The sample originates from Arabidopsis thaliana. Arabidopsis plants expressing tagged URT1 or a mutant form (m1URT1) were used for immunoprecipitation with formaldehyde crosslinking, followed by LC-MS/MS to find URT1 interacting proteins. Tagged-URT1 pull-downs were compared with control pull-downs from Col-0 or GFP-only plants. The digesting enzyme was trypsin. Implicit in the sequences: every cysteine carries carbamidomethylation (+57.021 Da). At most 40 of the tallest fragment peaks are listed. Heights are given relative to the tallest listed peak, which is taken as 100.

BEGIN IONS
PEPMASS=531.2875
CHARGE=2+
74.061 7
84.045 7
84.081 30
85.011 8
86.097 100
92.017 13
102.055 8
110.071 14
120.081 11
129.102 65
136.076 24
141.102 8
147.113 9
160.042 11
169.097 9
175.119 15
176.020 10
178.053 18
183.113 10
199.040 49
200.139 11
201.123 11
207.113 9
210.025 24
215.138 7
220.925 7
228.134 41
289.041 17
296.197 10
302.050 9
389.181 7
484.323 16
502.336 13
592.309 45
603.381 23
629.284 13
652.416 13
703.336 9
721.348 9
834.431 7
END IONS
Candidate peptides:
#1 INIEPYQGK [confident]
Precursor error: +4.8 ppm | Matched intensity: 51% | Bonds covered: 4 of 8 | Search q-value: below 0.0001 | Source protein: Vacuolar protein sorting-associated protein 26A (VPS26A, Q9FJD0) | Residues: 52-60 | Residues whose order the peaks leave open: I1-N2, P5-G8
What each peak is:
84.045,E-H2O immonium
84.081,K-NH3 immonium
86.097,L/I immonium
102.055,E immonium
129.102,y1-H2O
136.076,Y immonium
147.113,y1
200.139,a2
228.134,b2
389.181,internal PYQ
592.309,y5
703.336,y6-H2O
721.348,y6
834.431,y7